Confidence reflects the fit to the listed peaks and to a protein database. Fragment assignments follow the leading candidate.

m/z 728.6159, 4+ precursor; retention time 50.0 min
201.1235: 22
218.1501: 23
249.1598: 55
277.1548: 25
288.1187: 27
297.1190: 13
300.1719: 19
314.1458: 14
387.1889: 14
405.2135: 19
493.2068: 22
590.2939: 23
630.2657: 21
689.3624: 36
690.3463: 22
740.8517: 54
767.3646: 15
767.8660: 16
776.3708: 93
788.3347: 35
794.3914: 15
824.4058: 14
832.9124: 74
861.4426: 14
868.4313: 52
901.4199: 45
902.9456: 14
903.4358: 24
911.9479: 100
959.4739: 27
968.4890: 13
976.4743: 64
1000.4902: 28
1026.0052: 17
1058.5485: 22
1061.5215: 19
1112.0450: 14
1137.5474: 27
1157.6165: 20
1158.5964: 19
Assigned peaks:
| m/z | ion |
|---|---|
| 218.15 | y2 |
| 493.21 | y4 |
| 630.27 | y5 |
| 788.33 | y7 |
| 901.42 | y8 |
| 1000.49 | y9 |
| 1137.55 | y10 |
| 740.85 | y13++ |
| 776.37 | y14++ |
| 832.91 | y15++ |
| 868.43 | y16++ |
| 911.95 | y17++ |
| 968.49 | y18++ |
| 1026.01 | y19++ |
| 1061.52 | y20++ |
| 1112.05 | y21++ |
| 277.15 | b2 |
| 405.21 | b3 |
| 590.29 | b5 |
| 689.36 | b6 |
| 861.44 | b8 |
| 976.47 | b9 |
| 201.12 | y2-NH3 |
| 767.36 | y14-H2O++ |
| 824.41 | y15-NH3++ |
| 902.95 | y17-H2O++ |
| 903.44 | y17-NH3++ |
| 249.16 | a2 |
| 288.12 | internal-TAD |
| 314.15 | internal-QGQ |
| 387.19 | internal-VTAD |
| 767.87 | y14-H2O++ 13C |
Top hit: YLQGQVTADISALATNQHVLSAHC[Carbamidomethyl]DAK
ID confidence: firm, 99%
Other possibilities: -
Calculated monoisotopic mass: 2910.4294 Da
Precursor mass error: +1.7 ppm
Backbone bonds with an ion: 19 of 26
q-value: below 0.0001
Order taken from the database: Y1-L2, G4-Q5, T15-Q17, S21-A22, C24-D25, A26-K27

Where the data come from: Sample from Photorhabdus laumondii. Cell pellets lysed in deoxycholate buffer, reduced with TCEP, alkylated with chloroacetamide, trypsin digested, desalted on C18 spin columns; nanoLC C18 30 min gradient on Q Exactive Plus, label-free quantification. Digestion of the proteins employed trypsin.